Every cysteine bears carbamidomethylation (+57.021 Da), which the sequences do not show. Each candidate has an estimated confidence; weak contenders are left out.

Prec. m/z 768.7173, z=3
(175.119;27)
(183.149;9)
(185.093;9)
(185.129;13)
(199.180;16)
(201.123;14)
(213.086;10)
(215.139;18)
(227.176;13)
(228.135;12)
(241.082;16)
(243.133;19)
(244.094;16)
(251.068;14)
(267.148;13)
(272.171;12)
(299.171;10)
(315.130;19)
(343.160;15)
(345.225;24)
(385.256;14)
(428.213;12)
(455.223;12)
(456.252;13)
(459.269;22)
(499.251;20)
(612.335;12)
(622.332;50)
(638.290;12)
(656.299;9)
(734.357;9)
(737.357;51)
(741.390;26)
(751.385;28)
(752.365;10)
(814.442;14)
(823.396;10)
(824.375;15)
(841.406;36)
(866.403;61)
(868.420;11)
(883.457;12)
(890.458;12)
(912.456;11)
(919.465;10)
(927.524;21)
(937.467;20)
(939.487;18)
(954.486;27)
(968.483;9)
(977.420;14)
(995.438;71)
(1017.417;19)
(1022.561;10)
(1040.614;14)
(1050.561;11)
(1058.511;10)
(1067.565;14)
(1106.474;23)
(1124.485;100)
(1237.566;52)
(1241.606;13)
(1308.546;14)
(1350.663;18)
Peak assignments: 175.12 is y1+ | 345.23 is y3+ | 459.27 is y4+ | 622.33 is y5+ | 737.36 is y6+ | 866.40 is y7+ | 995.44 is y8+ | 1124.49 is y9+ | 1237.57 is y10+ | 1350.66 is y11+ | 185.13 is b2+ | 299.17 is b3+ | 428.21 is b4+ | 499.25 is b5+ | 612.34 is b6+ | 841.41 is b8+ | 954.49 is b9+ | 1067.57 is b10+ | 977.42 is y8-H2O+ | 1106.47 is y9-H2O+ | 823.40 is b8-H2O+ | 824.38 is b8-NH3+ | 937.47 is b9-NH3+ | 199.18 is int(LL-CO) | 215.14 is int(IE-CO) | 227.18 is int(LL) | 228.14 is int(IN) | 243.13 is int(IE) | 244.09 is int(NE) | 315.13 is int(NEA) | 343.16 is int(LND)
Best match: AINEALNDLLIEEEDYNGLR (confidence 0.99)
Mods: none | Explained intensity: 65% | Bond coverage: 16 of 19

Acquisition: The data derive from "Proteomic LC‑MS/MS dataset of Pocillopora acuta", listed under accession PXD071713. The sample is from Pocillopora acuta. Sample details: material: whole larvae (pool of 10); time: planula larva. Proteolysis: trypsin. Fragment spectra were generated by HCD and measured on Q Exactive HF.